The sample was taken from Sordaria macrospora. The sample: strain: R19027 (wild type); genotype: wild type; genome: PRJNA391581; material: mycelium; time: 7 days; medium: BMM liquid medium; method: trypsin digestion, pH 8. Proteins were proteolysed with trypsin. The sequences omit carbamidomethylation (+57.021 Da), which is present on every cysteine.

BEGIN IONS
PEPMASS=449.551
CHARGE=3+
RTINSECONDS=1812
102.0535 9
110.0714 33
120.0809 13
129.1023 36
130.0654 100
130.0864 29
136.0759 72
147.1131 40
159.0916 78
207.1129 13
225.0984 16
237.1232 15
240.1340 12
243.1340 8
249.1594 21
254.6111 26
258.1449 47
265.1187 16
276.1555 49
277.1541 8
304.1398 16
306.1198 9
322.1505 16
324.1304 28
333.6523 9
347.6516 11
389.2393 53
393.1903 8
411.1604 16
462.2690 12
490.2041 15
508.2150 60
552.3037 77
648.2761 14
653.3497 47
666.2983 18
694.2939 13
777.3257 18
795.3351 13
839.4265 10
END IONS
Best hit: PSHADWTYLEK (prob. 99%)
Molecular formula: C62H87N15O19 | Theoretical neutral mass: 1345.6303 Da | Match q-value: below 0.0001 | Protein: Chorismate synthase (SMACR_04156, A0A8S8ZSF5) | Residues: 220-230 | Organism: Sordaria macrospora | Observed mass: 1345.631 Da | Residues whose order the peaks leave open: P1-H3
Explained peaks:
- E immonium, 102.05
- H immonium, 110.07
- y1-H2O, 129.10
- y1-NH3, 130.09
- Y immonium, 136.08
- y1, 147.11
- W immonium, 159.09
- int SH, 225.10
- int TY-CO, 237.12
- int LE, 243.13
- int YL-CO, 249.16
- b5²⁺, 254.61
- y2-H2O, 258.14
- int TY, 265.12
- y2, 276.16
- int YL, 277.15
- b3-H2O, 304.14
- b3, 322.15
- int HAD, 324.13
- b6²⁺, 347.65
- y3, 389.24
- b4, 393.19
- int SHAD, 411.16
- b5-H2O, 490.20
- b5, 508.22
- y4, 552.30
- y5, 653.35
- a6, 666.30
- b6, 694.29
- b7-H2O, 777.33
- b7, 795.34
- y6, 839.43